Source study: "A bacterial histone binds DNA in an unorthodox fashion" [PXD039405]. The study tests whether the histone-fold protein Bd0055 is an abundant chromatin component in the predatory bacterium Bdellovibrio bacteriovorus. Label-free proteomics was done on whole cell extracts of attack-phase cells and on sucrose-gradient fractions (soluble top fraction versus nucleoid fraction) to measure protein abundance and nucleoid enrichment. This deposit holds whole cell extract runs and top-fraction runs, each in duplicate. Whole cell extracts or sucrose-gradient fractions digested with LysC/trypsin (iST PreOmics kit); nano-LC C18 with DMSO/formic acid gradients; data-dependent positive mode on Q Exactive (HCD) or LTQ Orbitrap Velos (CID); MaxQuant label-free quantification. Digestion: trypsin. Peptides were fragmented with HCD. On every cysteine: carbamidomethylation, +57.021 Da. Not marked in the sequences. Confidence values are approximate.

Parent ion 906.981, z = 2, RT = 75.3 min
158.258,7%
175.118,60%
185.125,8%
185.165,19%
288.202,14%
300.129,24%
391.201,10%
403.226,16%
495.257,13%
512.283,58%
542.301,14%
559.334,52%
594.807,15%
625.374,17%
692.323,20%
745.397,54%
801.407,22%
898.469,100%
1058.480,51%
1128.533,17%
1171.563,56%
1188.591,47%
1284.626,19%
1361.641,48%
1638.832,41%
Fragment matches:
* 175.118 = y1
* 185.165 = a2
* 300.129 = internal NNA
* 403.226 = y3
* 495.257 = b5-17
* 512.283 = b5
* 542.301 = y4-17
* 559.334 = y4
* 594.807 = y11^2
* 625.374 = b6
* 745.397 = y6
* 898.469 = precursor-17^2
* 1058.480 = y10-17
* 1171.563 = y11-17
* 1188.591 = y11
* 1638.832 = b16
Match: LVNNAILGGTDADRVER - 0.90
Explained intensity: 79%
Source protein: Pyruvate dehydrogenase E1 component (B9G79_16325, A0A1Z3NC53)